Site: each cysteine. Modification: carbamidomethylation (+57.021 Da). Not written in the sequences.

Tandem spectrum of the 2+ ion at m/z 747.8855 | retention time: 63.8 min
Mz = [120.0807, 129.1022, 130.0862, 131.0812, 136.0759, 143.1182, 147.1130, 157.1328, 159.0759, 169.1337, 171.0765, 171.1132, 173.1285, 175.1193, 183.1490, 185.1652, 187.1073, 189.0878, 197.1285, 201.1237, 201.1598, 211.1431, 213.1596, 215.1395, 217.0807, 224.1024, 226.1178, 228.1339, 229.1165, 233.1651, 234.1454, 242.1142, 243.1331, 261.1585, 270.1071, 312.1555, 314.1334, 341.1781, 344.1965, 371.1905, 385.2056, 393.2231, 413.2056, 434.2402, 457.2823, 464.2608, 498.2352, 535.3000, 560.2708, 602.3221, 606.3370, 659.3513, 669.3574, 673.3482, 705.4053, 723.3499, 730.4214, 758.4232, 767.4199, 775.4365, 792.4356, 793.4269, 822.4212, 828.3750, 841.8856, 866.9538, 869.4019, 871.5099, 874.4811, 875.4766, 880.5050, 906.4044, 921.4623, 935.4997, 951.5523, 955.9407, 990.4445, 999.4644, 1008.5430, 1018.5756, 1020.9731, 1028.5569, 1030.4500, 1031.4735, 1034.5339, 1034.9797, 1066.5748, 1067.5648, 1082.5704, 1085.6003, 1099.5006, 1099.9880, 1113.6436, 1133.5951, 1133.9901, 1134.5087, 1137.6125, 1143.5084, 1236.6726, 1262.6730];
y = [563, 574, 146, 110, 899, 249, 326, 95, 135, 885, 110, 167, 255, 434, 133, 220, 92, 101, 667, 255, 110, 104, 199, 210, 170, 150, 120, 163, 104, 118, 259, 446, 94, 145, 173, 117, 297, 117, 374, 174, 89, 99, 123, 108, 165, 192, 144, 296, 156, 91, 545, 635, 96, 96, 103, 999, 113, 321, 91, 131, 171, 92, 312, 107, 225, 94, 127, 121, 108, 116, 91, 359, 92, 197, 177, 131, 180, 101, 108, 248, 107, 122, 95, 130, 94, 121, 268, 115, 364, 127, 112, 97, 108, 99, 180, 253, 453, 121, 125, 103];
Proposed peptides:
1) TDPVFIVPQFGM[+15.9949]K (99%)
Formula: C70H107N15O19S
Mass error: -1.6 ppm
Bond coverage: 8 of 12
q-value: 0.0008
Order not shown by the fragments: T1-D2, P8-Q9, F10-M12
Annotated peaks: y6 = 723.3499, y6-CH4SO = 659.3513, y1-H2O = 129.1022, imm F = 120.0807, y9 = 1082.5704, y1 = 147.1130, y7-CH4SO = 758.4232, y7 = 822.4212, b3 = 314.1334, y9-CH4SO = 1018.5756, y8 = 935.4997, b2 = 217.0807, b5 = 560.2708, y1-NH3 = 130.0862, y4 = 498.2352, b4 = 413.2056, y4-CH4SO = 434.2402, a2 = 189.0878, b6 = 673.3482, a4 = 385.2056

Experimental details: Recorded for this sample: organism: Metallosphaera javensis and Candidatus Micrarchaeota ARM-1; material: whole cells; treatment: co-culture with symbiont ARM-1. For digestion, trypsin was used. Precursors were fragmented using HCD; instrument: Orbitrap Exploris 480.